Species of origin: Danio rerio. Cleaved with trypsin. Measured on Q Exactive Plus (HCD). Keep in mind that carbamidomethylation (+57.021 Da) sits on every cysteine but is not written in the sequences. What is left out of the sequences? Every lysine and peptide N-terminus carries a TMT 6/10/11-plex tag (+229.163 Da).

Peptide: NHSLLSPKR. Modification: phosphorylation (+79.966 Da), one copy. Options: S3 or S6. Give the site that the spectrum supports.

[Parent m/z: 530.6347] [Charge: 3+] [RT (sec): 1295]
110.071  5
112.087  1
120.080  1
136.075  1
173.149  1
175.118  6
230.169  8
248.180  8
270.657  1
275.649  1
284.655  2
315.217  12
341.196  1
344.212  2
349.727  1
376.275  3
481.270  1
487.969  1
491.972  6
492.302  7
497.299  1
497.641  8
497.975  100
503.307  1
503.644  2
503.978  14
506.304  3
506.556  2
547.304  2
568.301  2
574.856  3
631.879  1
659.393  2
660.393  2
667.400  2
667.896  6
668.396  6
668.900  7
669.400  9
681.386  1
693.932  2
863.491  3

The site of modification is S6; the peptide is NHSLLS[+79.9663]PKR. Ion(s) b3++ at 284.655, b3 at 568.301 and b4 at 681.386: match for S6, no match for S3.

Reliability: 99%
Peak labels:
110.071  imm(H)
112.087  imm(R-NH3)
175.118  y1
230.169  tag ion
275.649  b3-H2O++
284.655  b3++
315.217  y3++
341.196  b4++
344.212  b1
349.727  y4-H3PO4++
481.270  b2
497.975  precursor-H3PO4+++
568.301  b3
574.856  y8-H3PO4++
681.386  b4
863.491  b6-H3PO4